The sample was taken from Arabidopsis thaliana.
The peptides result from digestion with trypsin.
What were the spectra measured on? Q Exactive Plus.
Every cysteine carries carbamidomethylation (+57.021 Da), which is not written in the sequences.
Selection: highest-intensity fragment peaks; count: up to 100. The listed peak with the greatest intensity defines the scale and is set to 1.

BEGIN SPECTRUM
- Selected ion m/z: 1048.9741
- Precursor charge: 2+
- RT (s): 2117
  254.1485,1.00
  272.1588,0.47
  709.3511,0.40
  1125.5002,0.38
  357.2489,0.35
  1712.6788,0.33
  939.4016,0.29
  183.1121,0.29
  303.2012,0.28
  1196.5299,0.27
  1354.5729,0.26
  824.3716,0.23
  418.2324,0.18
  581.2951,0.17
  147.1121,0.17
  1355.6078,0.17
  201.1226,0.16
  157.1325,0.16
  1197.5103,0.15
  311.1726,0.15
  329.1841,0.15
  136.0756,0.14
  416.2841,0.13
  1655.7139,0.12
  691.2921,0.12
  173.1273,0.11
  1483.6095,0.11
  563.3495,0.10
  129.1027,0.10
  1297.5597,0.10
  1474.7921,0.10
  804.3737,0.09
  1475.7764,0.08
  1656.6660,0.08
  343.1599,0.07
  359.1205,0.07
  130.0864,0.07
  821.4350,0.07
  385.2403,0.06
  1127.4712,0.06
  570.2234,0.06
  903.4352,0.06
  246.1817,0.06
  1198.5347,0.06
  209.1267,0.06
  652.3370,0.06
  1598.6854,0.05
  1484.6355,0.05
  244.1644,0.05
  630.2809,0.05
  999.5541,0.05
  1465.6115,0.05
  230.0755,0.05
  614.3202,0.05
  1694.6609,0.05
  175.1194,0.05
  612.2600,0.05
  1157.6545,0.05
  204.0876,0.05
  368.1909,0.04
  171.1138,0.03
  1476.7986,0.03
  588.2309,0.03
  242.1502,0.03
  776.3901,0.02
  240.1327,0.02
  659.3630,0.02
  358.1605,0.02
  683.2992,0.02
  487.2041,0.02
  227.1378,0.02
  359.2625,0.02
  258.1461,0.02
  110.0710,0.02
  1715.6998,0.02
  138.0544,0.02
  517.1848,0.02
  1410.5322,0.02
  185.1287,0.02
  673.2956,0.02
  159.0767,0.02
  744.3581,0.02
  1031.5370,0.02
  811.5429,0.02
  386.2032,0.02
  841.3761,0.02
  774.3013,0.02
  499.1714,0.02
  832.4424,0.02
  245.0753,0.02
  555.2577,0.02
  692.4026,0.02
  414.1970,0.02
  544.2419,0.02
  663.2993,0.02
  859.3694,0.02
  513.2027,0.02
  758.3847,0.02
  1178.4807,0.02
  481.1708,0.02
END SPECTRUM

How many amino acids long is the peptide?
21 residues long.

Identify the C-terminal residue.
Residue: lysine (K).

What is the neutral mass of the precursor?
The value is 2095.934 Da, the product of (m/z − 1.00728) and 2.

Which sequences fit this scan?
1. LSAIGGDEGTAWDDGAYDGVK - 99%

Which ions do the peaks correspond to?
147.11 -> y1; 246.18 -> y2; 303.20 -> y3; 418.23 -> y4; 581.30 -> y5; 652.34 -> y6; 709.35 -> y7; 824.37 -> y8; 939.40 -> y9; 1125.50 -> y10; 1196.53 -> y11; 1297.56 -> y12; 1354.57 -> y13; 1483.61 -> y14; 1598.69 -> y15; 1655.71 -> y16; 1712.68 -> y17; 201.12 -> b2; 272.16 -> b3; 385.24 -> b4; 614.32 -> b7; 129.10 -> y1-H2O; 130.09 -> y1-NH3; 1465.61 -> y14-H2O; 1694.66 -> y17-H2O; 183.11 -> b2-H2O; 254.15 -> b3-H2O; 173.13 -> a2; 244.16 -> a3; 357.25 -> a4; 157.13 -> internal AI-CO; 159.08 -> internal SA; 171.11 -> internal IG; 185.13 -> internal AI; 230.08 -> internal GGD; 242.15 -> internal AIG; 245.08 -> internal DE; 343.16 -> internal IGGD; 359.12 -> internal GGDE; 136.08 -> immonium Y

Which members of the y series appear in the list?
y1, y2, y3, y4, y5, y6, y7, y8, y9, y10, y11, y12, y13, y14, y15, y16 and y17.

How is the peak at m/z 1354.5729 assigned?
Identity of m/z 1354.5729: y13 - the last 13 residues (GTAWDDGAYDGVK), charge 1+.